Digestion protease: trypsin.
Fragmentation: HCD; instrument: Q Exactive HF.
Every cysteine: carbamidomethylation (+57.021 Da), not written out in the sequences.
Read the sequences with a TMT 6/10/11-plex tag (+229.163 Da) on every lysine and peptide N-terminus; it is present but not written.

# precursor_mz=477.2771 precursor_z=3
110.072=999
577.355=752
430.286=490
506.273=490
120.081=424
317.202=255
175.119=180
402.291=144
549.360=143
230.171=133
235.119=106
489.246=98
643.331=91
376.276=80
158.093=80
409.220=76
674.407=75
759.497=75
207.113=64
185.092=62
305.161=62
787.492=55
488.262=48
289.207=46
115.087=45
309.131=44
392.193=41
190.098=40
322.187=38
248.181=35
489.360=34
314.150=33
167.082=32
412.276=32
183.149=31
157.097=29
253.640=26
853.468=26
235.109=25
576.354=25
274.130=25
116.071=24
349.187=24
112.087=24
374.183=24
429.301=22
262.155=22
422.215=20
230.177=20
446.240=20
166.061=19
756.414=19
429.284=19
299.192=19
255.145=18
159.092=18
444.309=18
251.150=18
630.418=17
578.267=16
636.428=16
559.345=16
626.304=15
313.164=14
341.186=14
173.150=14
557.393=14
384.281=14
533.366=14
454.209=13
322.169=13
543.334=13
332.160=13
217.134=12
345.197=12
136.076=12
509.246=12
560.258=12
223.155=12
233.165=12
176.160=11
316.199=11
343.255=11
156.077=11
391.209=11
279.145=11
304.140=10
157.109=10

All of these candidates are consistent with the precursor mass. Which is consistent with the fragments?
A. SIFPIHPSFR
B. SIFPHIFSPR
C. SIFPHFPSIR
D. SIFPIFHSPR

It's A: SIFPIHPSFR. Match counts for b and y ions: 14 for A, 9 for B, 7 for C and 10 for D.

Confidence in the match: secure
Identified fragments: 110.072 immonium H, 112.087 immonium R-17, 120.081 immonium F, 157.097 int. PS-28, 157.109 y1-18, 158.093 y1-17, 167.082 int. PS-18, 175.119 y1, 185.092 int. PS, 207.113 int. SF-28, 223.155 int. IH-28, 230.171 whole tag, 235.109 int. SF, 235.119 int. HP, 251.150 int. IH, 253.640 y4^2, 289.207 a1, 305.161 y2-17, 313.164 y5-18^2, 314.150 int. PSF-18, 317.202 b1, 322.169 y5^2, 322.187 y2, 332.160 int. PSF, 391.209 y3-18, 392.193 y3-17, 402.291 a2, 409.220 y3, 412.276 b2-18, 430.286 b2, 488.262 y4-18, 489.246 y4-17, 506.273 y4, 549.360 a3, 559.345 b3-18, 577.355 b3, 626.304 y5-17, 643.331 y5, 674.407 b4, 756.414 y6, 759.497 a5, 787.492 b5, 853.468 y7